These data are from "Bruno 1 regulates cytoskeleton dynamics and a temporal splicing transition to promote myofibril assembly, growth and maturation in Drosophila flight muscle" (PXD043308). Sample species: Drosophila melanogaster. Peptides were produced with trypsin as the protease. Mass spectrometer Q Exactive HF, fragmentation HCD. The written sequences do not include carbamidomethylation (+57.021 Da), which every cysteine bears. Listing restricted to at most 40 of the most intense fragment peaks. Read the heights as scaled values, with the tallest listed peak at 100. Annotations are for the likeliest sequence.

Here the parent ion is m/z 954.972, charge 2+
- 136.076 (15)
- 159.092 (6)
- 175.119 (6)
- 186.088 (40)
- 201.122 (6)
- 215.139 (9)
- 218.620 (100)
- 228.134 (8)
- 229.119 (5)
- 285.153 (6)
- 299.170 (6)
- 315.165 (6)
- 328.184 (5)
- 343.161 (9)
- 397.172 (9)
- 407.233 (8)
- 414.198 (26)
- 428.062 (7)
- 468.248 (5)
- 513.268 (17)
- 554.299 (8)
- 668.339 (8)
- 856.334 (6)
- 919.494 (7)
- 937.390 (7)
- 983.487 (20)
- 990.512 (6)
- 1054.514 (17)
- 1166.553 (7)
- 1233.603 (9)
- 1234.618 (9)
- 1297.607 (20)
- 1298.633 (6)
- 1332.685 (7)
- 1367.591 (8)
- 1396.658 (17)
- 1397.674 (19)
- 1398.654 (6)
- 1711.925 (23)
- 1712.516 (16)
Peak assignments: b2 = 186.088, b3 = 299.170, int(LDV) = 328.184, int(NLD) = 343.161, b4-NH3 = 397.172, y3 = 407.233, b4 = 414.198, b5 = 513.268, y4 = 554.299, y5 = 668.339, y8-CH4SO = 919.494, y8 = 983.487, y9 = 1054.514, y11-CH4SO = 1233.603, y11 = 1297.607, y12-CH4SO = 1332.685, y12 = 1396.658
Proposed peptide: ANLDVVDQASIDNFM[Oxidation]IK, probability 0.99
Mods: oxidation on M15 | Calculated mass: 1907.9299 Da | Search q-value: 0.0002 | From protein: Enolase (Eno, P15007) | Location: 147-163 | Residues whose order the peaks leave open: A1-N2, D7-Q8, S10-D12, M15-K17